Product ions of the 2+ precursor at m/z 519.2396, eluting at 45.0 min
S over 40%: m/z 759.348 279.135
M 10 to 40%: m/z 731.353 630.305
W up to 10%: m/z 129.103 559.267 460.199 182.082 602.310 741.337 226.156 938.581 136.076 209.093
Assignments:
182.082	y1+ +Y
279.135	y2+ +P
460.199	b4+
559.267	b5+ +V
630.305	b6+ +A
759.348	b7+ +E
741.337	b7-H2O+
602.310	a6+
731.353	a7+
136.076	immonium Y
Rank 1: GRMDVAEPY
Conf.: firm, 99%
Modifications: none
Formula: C44H68N12O15S
Calculated monoisotopic mass: 1036.4648 Da
Precursor error: -0.1 ppm
Intensity explained: 94%
Source protein: Interferon regulatory factor 9 (IRF9, Q00978)
Residues: 101-109
Observed mass: 1036.465 Da
Order not shown by the fragments: G1-D4

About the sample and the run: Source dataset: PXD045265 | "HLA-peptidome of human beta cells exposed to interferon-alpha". Organism of origin: Homo sapiens. Conditions of this sample: strain: ECN90 beta-cell line; material: pancreatic beta cells; treatment: interferon-alpha; fraction: odd HPLC fractions pool. The samples were not digested with a protease. MS/MS acquired on Q Exactive HF.